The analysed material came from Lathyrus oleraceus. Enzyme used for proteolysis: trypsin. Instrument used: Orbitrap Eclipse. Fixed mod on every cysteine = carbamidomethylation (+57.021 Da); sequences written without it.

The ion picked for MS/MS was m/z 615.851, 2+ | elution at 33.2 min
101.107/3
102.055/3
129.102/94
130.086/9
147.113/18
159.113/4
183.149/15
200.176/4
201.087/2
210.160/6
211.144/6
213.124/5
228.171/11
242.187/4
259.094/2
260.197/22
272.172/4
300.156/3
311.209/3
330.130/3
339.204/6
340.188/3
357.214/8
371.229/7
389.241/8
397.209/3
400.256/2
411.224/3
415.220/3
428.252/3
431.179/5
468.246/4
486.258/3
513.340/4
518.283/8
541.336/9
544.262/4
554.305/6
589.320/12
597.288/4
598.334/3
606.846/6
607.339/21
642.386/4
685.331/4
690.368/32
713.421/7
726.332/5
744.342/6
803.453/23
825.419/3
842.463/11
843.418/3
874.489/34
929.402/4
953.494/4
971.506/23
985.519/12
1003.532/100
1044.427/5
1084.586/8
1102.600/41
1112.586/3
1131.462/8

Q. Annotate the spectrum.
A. [(147.113, "y1 +K"), (260.197, "y2 +L"), (389.241, "y3 +E"), (518.283, "y4 +E"), (589.320, "y5 +A"), (690.368, "y6 +T"), (803.453, "y7 +L"), (874.489, "y8 +A"), (1003.532, "y9 +E"), (1102.600, "y10 +V"), (228.171, "b2 +KV"), (357.214, "b3 +E"), (428.252, "b4 +A"), (541.336, "b5 +L"), (642.386, "b6 +T"), (713.421, "b7 +A"), (842.463, "b8 +E"), (971.506, "b9 +E"), (486.258, "b9++"), (1084.586, "b10 +L"), (129.102, "y1-H2O"), (130.086, "y1-NH3"), (242.187, "y2-H2O"), (371.229, "y3-H2O"), (985.519, "y9-H2O"), (210.160, "b2-H2O"), (211.144, "b2-NH3"), (339.204, "b3-H2O"), (340.188, "b3-NH3"), (411.224, "b4-NH3"), (953.494, "b9-H2O"), (101.107, "a1"), (200.176, "a2"), (400.256, "a4"), (513.340, "a5"), (606.846, "prec-H2O++"), (607.339, "prec-NH3++"), (201.087, "int(EA)"), (259.094, "int(EE)"), (300.156, "int(VEA)"), (330.130, "int(AEE)"), (415.220, "int(EALT)"), (431.179, "int(TAEE)"), (102.055, "imm E")]

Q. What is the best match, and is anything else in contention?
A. KVEALTAEELK
Reliability: 99%
Alternatives: none

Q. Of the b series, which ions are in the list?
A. b2, b3, b4, b5, b6, b7, b8, b9 and b10.

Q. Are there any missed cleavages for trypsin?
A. Count: 1. Location: after K1.

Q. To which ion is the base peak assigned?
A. The m/z 1003.532 peak is y9, meaning the last 9 residues (EALTAEELK), charge 1+.